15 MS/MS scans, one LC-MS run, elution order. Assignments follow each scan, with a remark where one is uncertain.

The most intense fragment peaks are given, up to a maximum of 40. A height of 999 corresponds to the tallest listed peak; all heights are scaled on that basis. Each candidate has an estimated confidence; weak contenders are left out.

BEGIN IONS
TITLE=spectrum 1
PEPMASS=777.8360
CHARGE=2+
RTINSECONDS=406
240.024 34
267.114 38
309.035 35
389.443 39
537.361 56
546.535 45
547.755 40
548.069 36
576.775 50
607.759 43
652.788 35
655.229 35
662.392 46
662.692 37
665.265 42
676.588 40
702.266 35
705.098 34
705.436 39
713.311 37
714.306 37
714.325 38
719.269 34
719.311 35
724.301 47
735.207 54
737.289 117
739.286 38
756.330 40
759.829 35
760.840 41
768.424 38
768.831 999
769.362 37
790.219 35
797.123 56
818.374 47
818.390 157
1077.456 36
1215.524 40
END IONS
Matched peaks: 607.759 y12 2+, 713.311 y14 2+, 719.269 b7-H2O, 724.301 b14-H2O 2+, 737.289 b7, 768.831 prec-H2O 2+, 818.390 y8, 1077.456 y11
First choice: EPNHGSDPGGMETRA (90%)
Modified residues: none; Monoisotopic mass: 1553.6529 Da; Explained intensity: 53%; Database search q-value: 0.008

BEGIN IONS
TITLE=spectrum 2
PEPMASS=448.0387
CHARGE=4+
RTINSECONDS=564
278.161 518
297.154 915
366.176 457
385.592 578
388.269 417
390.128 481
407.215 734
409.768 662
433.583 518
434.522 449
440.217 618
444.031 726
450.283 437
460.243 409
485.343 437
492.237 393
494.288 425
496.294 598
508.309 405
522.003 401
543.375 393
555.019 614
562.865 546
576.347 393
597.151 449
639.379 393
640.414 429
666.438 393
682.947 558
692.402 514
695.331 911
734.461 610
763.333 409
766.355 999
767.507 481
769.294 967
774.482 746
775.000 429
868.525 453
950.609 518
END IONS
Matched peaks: 485.343 y4, 522.003 y14 3+, 666.438 b6, 682.947 y12 2+, 767.507 y7
First choice: KPQAIKPKMPKGPKLK (90%)
Modified residues: none; Monoisotopic mass: 1788.1172 Da; Explained intensity: 10%; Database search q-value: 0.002

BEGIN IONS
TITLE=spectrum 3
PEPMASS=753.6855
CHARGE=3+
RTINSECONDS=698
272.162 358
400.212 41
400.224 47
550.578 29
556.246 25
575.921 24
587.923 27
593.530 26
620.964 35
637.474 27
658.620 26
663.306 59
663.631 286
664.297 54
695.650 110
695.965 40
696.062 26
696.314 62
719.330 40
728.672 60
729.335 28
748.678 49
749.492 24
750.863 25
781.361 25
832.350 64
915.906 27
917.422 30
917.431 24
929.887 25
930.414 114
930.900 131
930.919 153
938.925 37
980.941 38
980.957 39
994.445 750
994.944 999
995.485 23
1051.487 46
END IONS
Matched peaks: 272.162 y3, 400.224 y4, 832.350 b17 2+, 930.414 b19 2+, 930.919 b19 2+ M+1, 994.445 b20 2+, 994.944 b20 2+ M+1
First choice: ASGASDTPHHQSPSSESPVQPVG (60%)

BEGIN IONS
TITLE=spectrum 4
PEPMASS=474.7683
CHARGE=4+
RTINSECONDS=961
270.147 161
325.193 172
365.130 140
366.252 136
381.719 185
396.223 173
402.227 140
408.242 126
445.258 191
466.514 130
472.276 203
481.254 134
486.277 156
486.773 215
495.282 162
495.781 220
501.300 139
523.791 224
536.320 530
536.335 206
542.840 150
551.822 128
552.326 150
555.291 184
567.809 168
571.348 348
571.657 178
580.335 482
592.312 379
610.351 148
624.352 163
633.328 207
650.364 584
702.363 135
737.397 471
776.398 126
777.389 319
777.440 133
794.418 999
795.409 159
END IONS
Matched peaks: 270.147 int(PAT), 486.277 b9-H2O 2+, 486.773 b9-NH3 2+, 495.282 b9 2+, 536.320 y4, 551.822 b10 2+, 552.326 b10 2+ M+1, 580.335 b11 2+, 650.364 y5, 737.397 y6, 777.389 y7-NH3, 794.418 y7
First choice: RYSGKKPATLGSNTRLF (90%)
Modified residues: none; Monoisotopic mass: 1895.0377 Da; Explained intensity: 47%; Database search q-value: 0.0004

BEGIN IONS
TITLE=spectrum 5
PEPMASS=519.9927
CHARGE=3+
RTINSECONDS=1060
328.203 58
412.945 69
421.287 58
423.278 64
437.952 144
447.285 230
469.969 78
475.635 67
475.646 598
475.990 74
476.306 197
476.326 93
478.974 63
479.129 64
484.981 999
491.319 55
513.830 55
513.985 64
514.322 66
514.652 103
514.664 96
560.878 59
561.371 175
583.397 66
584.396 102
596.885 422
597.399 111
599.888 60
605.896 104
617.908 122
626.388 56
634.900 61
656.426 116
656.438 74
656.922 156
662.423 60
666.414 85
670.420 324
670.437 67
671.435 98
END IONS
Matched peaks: 328.203 b6 2+, 513.985 prec-H2O 3+, 514.322 prec-NH3 3+, 514.652 prec-NH3 3+ M+1, 561.371 b10 2+, 596.885 b11 2+, 656.922 y12-H2O 2+, 670.420 b12 2+
First choice: ARLSARPKIKAFLS (90%)
Modified residues: none; Monoisotopic mass: 1556.9515 Da; Explained intensity: 24%; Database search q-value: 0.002

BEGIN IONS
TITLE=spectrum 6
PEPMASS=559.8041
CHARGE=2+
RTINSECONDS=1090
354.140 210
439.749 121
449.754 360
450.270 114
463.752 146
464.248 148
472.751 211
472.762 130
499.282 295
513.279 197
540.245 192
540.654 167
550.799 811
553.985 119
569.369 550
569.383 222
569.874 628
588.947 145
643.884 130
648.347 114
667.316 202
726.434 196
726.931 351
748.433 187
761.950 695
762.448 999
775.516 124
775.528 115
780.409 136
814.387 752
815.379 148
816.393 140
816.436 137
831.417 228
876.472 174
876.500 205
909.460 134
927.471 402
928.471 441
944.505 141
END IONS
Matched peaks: 354.140 b3-NH3, 463.752 b9-H2O 2+, 464.248 b9-NH3 2+, 472.751 b9 2+, 513.279 b10-H2O 2+, 550.799 prec-H2O 2+, 667.316 b7-NH3, 748.433 y8, 814.387 b8-NH3, 831.417 b8, 876.500 y9, 927.471 b9-NH3, 928.471 b9-NH3 M+1, 944.505 b9
First choice: QNQGGKAFIVG (90%)
Modified residues: none; Monoisotopic mass: 1117.5880 Da; Explained intensity: 39%; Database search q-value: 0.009

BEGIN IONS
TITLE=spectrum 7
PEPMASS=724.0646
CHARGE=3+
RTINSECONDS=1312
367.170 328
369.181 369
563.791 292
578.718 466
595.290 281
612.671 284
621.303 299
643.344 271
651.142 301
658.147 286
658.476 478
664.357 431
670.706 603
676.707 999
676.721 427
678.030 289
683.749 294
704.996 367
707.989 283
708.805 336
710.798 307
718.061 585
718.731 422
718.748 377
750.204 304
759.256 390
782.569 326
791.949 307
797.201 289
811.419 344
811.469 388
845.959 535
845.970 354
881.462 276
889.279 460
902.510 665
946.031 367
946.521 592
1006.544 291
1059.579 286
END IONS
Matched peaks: 367.170 b4, 595.290 b6, 676.707 y19 3+, 718.061 prec-H2O 3+, 845.959 y16 2+, 881.462 b18-H2O 2+, 902.510 y17 2+, 946.031 y18 2+
First choice: AAHSIDTLGSASARKEIAMIK (60%)

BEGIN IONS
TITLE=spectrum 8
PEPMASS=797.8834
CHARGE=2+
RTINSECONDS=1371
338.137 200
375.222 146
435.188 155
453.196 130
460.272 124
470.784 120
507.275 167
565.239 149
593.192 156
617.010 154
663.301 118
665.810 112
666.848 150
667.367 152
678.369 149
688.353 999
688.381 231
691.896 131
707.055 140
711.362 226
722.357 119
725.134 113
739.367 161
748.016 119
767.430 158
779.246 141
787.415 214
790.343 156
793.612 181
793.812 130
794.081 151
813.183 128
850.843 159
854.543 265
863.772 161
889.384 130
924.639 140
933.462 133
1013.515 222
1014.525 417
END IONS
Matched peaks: 338.137 b3-H2O, 375.222 y3, 435.188 b4-H2O, 453.196 b4, 665.810 b12-H2O 2+, 688.353 y6, 722.357 b13-H2O 2+, 787.415 y7, 889.384 b8-H2O, 1013.515 y9
First choice: EPEPEPEVPDTKLD (90%)
Modified residues: none; Monoisotopic mass: 1593.7410 Da; Explained intensity: 33%; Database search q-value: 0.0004

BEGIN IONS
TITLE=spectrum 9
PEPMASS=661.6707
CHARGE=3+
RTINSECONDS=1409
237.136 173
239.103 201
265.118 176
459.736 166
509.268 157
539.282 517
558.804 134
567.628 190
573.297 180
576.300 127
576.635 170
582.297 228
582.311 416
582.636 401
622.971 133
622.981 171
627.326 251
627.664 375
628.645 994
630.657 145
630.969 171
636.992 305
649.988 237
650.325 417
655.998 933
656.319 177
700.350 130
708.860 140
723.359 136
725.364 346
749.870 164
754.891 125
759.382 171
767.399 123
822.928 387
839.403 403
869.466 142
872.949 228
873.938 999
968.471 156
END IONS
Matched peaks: 237.136 b2, 239.103 y2, 539.282 y5, 628.645 y16 3+, 655.998 prec-NH3 3+, 725.364 y6, 749.870 b13-NH3 2+, 754.891 y13-H2O 2+, 839.403 y7, 869.466 b8, 872.949 b15 2+, 873.938 y15 2+
First choice: VHGYKGVQFQNWAKTYG (90%)
Modified residues: none; Monoisotopic mass: 1981.9799 Da; Explained intensity: 47%; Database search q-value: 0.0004

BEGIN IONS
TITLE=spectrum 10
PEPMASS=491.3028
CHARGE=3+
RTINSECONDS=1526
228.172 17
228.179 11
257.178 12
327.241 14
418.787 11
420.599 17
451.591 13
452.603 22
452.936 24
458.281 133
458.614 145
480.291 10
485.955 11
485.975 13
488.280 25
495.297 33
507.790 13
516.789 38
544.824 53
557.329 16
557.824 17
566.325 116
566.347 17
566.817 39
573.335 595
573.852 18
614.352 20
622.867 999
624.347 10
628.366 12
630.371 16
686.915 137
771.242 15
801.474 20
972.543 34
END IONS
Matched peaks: 228.172 b2, 327.241 b3, 458.281 y13 3+, 458.614 y13 3+ M+1, 544.824 y10 2+, 573.335 y11 2+, 614.352 y12-NH3 2+, 622.867 y12 2+, 686.915 y13 2+, 801.474 b8, 972.543 y9-NH3
First choice: VKVGVNGFGRIGRL (90%)
Modified residues: none; Monoisotopic mass: 1470.8783 Da; Explained intensity: 80%; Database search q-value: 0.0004

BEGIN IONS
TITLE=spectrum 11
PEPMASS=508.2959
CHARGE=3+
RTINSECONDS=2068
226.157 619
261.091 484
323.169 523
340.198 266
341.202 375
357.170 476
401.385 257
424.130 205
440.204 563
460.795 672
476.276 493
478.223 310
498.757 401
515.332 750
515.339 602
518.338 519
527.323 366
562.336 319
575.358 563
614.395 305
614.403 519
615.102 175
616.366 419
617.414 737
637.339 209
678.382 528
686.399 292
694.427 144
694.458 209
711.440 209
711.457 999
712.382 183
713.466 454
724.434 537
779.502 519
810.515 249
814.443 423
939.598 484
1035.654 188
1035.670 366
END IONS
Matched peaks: 261.091 b2, 340.198 int(NPK), 515.332 y4, 518.338 y9 2+, 575.358 y10 2+, 614.395 y5, 694.427 y6-NH3, 711.457 y6, 810.515 y7, 1035.670 y9
First choice: MEINPKVPVNLLR (99%)
Modified residues: none; Monoisotopic mass: 1521.8701 Da; Explained intensity: 27%; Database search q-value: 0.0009

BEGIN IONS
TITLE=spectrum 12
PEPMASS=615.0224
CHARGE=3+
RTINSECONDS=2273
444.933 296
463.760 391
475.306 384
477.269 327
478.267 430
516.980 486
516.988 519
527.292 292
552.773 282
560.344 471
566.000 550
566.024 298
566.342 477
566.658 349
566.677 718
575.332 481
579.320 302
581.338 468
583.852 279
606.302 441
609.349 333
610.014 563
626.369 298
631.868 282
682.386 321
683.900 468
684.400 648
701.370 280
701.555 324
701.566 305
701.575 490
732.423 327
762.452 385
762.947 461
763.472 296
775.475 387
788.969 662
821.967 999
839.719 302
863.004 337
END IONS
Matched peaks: 477.269 y4, 579.320 b5, 609.349 prec-NH3 3+, 683.900 b12 2+, 684.400 b12 2+ M+1, 732.423 b13 2+, 788.969 b14 2+, 821.967 y14 2+
First choice: SILQHKGLVDKFPLFT (90%)
Modified residues: none; Monoisotopic mass: 1842.0404 Da; Explained intensity: 24%; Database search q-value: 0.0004

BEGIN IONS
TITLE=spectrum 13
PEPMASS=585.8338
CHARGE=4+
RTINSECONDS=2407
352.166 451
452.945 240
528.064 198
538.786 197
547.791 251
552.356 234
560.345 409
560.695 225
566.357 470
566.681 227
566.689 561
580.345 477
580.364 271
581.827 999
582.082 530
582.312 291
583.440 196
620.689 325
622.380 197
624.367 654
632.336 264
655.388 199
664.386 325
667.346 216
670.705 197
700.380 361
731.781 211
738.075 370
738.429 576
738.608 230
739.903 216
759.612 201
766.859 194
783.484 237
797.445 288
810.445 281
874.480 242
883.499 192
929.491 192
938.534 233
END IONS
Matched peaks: 352.166 y2, 538.786 b9-NH3 2+, 580.345 b5-NH3, 624.367 y10 2+, 700.380 y17 3+, 738.075 y18 3+, 738.429 b12 2+, 874.480 b15 2+, 929.491 y15 2+, 938.534 b16 2+
First choice: KILQNHMLDLRIANSKLFW (90%)
Modified residues: none; Monoisotopic mass: 2339.2936 Da; Explained intensity: 30%; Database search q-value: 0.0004

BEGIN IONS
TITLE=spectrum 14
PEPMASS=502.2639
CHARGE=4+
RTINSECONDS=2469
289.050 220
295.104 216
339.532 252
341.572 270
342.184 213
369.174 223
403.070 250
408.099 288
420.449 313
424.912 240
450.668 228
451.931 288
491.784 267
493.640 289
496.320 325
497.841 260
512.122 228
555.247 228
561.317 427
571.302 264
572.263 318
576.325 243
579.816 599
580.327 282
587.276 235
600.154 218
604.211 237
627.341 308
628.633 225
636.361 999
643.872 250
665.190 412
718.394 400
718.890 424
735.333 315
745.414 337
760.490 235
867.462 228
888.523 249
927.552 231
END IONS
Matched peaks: 369.174 b4-NH3, 555.247 b6-NH3, 571.302 y9-NH3 2+, 572.263 b6, 579.816 y9 2+, 636.361 y10 2+, 735.333 b7, 867.462 y14 2+
First choice: QGSLGEYLFERLTLKHD (90%)
Modified residues: none; Monoisotopic mass: 2005.0269 Da; Explained intensity: 26%; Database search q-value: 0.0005

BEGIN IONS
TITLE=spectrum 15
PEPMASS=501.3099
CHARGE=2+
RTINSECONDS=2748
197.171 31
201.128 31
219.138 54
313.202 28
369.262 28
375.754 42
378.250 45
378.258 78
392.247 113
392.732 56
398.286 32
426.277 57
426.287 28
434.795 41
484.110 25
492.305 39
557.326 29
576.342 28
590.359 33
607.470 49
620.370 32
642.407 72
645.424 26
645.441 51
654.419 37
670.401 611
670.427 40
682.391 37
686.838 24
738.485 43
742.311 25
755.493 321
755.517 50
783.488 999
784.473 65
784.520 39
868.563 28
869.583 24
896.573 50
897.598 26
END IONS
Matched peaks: 219.138 y2, 313.202 b3, 369.262 int(VRI), 392.247 b7 2+, 398.286 a4, 426.287 b4, 492.305 prec-H2O 2+, 576.342 y5, 642.407 a6, 670.401 b6, 755.493 a7, 783.488 b7, 896.573 b8
First choice: GVRIPFLLS (98%)
Modified residues: none; Monoisotopic mass: 1000.6070 Da; Explained intensity: 69%; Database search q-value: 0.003

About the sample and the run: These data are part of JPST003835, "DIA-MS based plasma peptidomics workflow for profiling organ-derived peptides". The sample originates from Mus musculus. Digestion enzyme: none used. Measured on timsTOF HT.